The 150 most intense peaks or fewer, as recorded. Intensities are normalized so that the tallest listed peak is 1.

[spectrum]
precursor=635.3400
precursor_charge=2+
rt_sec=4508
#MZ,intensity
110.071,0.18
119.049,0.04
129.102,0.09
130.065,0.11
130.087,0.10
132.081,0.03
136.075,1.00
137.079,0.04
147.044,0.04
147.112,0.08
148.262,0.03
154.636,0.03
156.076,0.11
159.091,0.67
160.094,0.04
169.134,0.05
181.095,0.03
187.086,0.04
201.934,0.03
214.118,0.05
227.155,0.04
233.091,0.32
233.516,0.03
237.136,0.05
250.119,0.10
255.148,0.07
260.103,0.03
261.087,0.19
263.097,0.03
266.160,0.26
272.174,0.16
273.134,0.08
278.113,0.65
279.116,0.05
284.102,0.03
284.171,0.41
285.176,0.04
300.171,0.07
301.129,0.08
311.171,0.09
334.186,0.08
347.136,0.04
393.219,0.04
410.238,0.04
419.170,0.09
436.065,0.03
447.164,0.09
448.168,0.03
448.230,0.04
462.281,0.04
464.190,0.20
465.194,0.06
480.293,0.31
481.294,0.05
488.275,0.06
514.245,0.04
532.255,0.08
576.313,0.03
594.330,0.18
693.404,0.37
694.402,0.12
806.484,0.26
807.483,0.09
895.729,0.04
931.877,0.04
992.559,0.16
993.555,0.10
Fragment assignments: 147.112: y1; 284.171: y2; 480.293: y4; 594.330: y5; 693.404: y6; 806.484: y7; 992.559: y8; 278.113: b2; 464.190: b3; 129.102: y1-H2O; 130.087: y1-NH3; 266.160: y2-H2O; 462.281: y4-H2O; 488.275: y8-NH3^2; 260.103: b2-H2O; 261.087: b2-NH3; 447.164: b3-NH3; 250.119: a2; 214.118: int(VN); 237.136: int(VH); 272.174: int(WI-CO); 273.134: int(NW-CO); 300.171: int(WI); 301.129: int(NW); 311.171: int(VNP); 334.186: int(PVH); 410.238: int(VNPV); 448.230: int(NPVH); 110.071: imm H; 136.075: imm Y; 159.091: imm W; 137.079: imm Y+i; 160.094: imm W+i; 279.116: b2+i; 285.176: y2+i; 448.168: b3-NH3+i; 465.194: b3+i; 481.294: y4+i; 694.402: y6+i; 807.483: y7+i; 993.555: y8+i
Rank 1: YNWIVNPVHK [99%]
Mods: none
Monoisotopic mass: 1268.6666 Da
Precursor mass error: -0.9 ppm
Matched intensity: 82%
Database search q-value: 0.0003
Protein match: Ribosomal protein L15 (DASC09_018760, A0AAV5QIP2)
Stretches of unproven order: Y1-N2, P7-V8

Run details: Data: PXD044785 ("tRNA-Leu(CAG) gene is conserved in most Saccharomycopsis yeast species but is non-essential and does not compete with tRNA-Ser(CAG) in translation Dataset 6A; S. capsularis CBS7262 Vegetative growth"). Taxonomy: Saccharomycopsis capsularis. The study asks whether the conserved tRNA-Leu(CAG) gene in Saccharomycopsis yeasts causes CUG codons to be translated as leucine, particularly during sporulation. This dataset profiles the proteome of vegetatively grown S. capsularis CBS7262. One sample was analysed as a fractionated digest and as a whole cell lysate, to check CUG codon translation by mass spectrometry. Conditions of this sample: strain: CBS7262; material: cells; time: vegetative growth, 3 days; medium: YPD agar. Proteins were subjected to digestion with trypsin. The fragmentation method was HCD, and the measurements were made on Q Exactive.